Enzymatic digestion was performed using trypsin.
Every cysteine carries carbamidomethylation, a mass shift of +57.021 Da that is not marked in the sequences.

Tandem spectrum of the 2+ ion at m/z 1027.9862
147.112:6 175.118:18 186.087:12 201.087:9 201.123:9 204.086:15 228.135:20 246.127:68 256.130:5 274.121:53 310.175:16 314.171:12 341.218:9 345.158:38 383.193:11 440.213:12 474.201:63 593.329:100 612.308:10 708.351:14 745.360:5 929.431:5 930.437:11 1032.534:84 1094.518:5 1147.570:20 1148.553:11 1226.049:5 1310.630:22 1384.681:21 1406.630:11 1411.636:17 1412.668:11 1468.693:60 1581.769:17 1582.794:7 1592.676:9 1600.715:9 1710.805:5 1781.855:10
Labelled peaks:
  147.11 y1
  201.09 AE internal
  228.14 NL internal
  246.13 a2
  274.12 b2
  310.18 y2
  314.17 IAE internal
  345.16 b3
  440.21 DPNL internal
  474.20 b4
  593.33 y5
  708.35 y6
  745.36 b7
  1032.53 y9
  1147.57 y10
  1310.63 y11
  1468.69 y13
  1581.77 y14
  1710.81 y15
  1781.86 y16
Potential peptides:
1. CIAEIGTYDPNLDPSVYK - 99%
Modifications: only the fixed ones; Calculated monoisotopic mass: 2053.9667 Da; Mass error: -4.3 ppm; Explained intensity: 75%; Bonds covered: 11 of 17; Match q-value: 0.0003; Measured neutral mass: 2053.958 Da; Residues whose order the peaks leave open: C1-I2, G6-T7, P10-L12, P14-V16